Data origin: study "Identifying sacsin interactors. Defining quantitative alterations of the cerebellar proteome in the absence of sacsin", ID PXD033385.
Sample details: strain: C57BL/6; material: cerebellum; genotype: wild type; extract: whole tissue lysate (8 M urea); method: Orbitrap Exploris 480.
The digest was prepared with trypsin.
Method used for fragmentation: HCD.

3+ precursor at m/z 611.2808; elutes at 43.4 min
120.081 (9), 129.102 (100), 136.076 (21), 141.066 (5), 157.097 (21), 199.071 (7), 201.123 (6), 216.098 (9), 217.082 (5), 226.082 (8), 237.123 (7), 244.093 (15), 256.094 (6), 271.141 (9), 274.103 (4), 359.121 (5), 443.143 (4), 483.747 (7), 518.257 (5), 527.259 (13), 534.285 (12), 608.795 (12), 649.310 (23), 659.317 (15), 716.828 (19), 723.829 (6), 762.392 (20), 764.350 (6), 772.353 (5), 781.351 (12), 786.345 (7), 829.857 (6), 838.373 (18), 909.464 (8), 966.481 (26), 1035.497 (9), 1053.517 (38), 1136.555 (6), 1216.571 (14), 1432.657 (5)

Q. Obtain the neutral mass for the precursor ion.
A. Neutral mass: 1830.821 Da; formula: (m/z − 1.00728) × 3.

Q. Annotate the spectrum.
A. 129.102: a2, 1053.517: y9, 966.481: y8, 649.310: y5, 157.097: b2, 136.076: imm(Y), 762.392: y6, 716.828: y12²⁺, 838.373: y14²⁺, 244.093: internal-NE, 659.317: y11²⁺, 1216.571: y10, 527.259: y9²⁺, 781.351: y13²⁺, 608.795: y10²⁺, 534.285: y4, 1035.497: y9-H2O, 216.098: internal-NE-CO, 271.141: b3, 120.081: imm(F), 909.464: y7, 226.082: internal-NE-H2O, 483.747: y8²⁺, 199.071: internal-DT-H2O, 829.857: y14-NH3²⁺, 359.121: internal-NED, 217.082: internal-DT, 772.353: y13-H2O²⁺, 1432.657: y12, 518.257: y9-H2O²⁺

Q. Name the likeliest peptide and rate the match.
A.
1) GVNEDTYSGFLDC(cam)ARK, very high, 99%

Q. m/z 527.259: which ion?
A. That peak, m/z 527.259, is y9²⁺: the last 9 residues (SGFLDCARK), charge 2+.

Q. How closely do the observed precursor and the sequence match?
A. We calculate m/z 611.2808, so the error is -0.1 ppm.

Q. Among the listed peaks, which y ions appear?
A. y4, y5, y6, y7, y8, y9, y10, y11, y12, y13 and y14.